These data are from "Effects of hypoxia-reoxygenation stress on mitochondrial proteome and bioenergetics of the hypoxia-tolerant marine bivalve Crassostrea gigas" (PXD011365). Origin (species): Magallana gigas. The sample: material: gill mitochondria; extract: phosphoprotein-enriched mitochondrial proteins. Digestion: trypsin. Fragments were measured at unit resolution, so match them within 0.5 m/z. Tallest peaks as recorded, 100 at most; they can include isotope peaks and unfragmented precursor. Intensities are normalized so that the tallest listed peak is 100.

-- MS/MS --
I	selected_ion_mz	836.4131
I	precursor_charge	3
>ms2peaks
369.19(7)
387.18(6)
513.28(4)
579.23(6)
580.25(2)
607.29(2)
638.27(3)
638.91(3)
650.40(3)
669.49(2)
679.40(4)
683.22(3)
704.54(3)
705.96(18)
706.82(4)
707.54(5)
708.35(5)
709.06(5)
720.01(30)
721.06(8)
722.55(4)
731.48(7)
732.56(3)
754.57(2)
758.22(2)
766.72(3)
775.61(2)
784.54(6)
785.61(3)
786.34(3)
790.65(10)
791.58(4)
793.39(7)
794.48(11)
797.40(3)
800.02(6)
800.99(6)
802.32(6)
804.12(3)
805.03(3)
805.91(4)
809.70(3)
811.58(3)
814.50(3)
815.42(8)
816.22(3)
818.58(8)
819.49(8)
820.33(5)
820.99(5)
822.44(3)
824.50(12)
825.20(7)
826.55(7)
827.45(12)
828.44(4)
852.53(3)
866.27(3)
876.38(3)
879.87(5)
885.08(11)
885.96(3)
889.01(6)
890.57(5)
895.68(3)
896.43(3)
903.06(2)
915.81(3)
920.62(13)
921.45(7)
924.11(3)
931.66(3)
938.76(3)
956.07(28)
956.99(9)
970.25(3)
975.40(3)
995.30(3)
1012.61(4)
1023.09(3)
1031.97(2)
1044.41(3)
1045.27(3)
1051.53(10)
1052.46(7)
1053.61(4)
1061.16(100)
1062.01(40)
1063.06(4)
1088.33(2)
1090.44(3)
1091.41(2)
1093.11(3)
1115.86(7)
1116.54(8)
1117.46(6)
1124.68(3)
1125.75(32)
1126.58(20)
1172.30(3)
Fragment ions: 387.18 b3; 720.01 y13²⁺; 731.48 y7; 732.56 y7+i; 885.08 y16²⁺; 920.62 y17²⁺; 956.07 y18²⁺; 1051.53 b10-H2O; 1061.16 y20²⁺; 1090.44 y10; 1091.41 y10+i; 1125.75 y21²⁺
Rank 1: EKEPIAANTDYGKDEDSAEALLK - very strong, 99%
Calculated monoisotopic mass: 2506.2075 Da; Precursor error: +4.0 ppm; Share of listed intensity explained: 35%; Bonds covered: 8 of 22; Protein match: Spectrin alpha chain (CGI_10025721, K1R401); Measured neutral mass: 2506.217 Da; Order not shown by the fragments: E1-K2, P4-I5, N8-D10, Y11-K13, D14-D16, S17-K23